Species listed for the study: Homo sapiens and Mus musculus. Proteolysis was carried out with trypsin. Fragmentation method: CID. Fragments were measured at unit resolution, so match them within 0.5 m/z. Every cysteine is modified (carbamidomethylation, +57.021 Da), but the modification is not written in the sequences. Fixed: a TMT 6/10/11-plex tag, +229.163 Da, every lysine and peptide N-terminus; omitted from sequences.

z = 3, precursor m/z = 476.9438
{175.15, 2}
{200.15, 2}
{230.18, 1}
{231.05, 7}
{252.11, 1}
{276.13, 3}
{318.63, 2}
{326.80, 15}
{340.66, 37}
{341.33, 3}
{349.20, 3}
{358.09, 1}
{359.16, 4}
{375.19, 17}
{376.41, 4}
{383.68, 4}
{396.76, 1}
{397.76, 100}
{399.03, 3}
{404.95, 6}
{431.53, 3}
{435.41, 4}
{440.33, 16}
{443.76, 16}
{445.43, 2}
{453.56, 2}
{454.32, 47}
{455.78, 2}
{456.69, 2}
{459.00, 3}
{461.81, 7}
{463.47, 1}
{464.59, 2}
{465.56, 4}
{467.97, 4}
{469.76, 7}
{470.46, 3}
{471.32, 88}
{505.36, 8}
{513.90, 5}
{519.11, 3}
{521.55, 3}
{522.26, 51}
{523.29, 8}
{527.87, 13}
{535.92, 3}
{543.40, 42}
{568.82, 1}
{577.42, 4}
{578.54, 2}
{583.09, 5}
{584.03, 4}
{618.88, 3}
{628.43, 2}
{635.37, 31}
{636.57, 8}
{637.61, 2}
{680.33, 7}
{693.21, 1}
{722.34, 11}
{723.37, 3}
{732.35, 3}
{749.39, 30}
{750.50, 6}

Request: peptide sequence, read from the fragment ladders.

Precursor neutral mass is 1427.810 Da (m/z 476.9438, charge state 3+).

y series, C-terminal residue first, counted from water plus a proton (19.018):
y1 175.15: +156.13 = R
y2 276.13: +100.98 = T
y3 375.19: +99.06 = V
y4 522.26: +147.07 = F
y5 635.37: +113.11 = L/I
y6 749.39: +114.02 = N
What remains between the final y ion and the whole peptide (MH+)? 679.43 = an unread stretch

b series read N-terminus first; origin at a proton (1.007):
b1 359.16: +358.15 = E with the terminal +229.16
b3 543.40: +184.24 = perhaps A + L/I, or P + S (order unknown)
b4 680.33: +136.93 = H

Result: E<184.24>HNLFVTR, incomplete where a mass is shown. Each L may be isoleucine.

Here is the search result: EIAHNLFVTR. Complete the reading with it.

IA accounts for the 184.24 gap (calc. 184.121).
Peptide mass: 1427.809 Da (calculated).

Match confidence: very strong
Fragment matches:
y1: 175.15
y2: 276.13
y3: 375.19
y4: 522.26
y5: 635.37
y6: 749.39
y7++: 443.76
y9++: 535.92
b1: 359.16
b3: 543.40
b4: 680.33
b4++: 340.66
b5++: 397.76
b6++: 454.32
b7++: 527.87
b8++: 577.42
y4 isotope: 523.29
y5 isotope: 636.57
y6 isotope: 750.50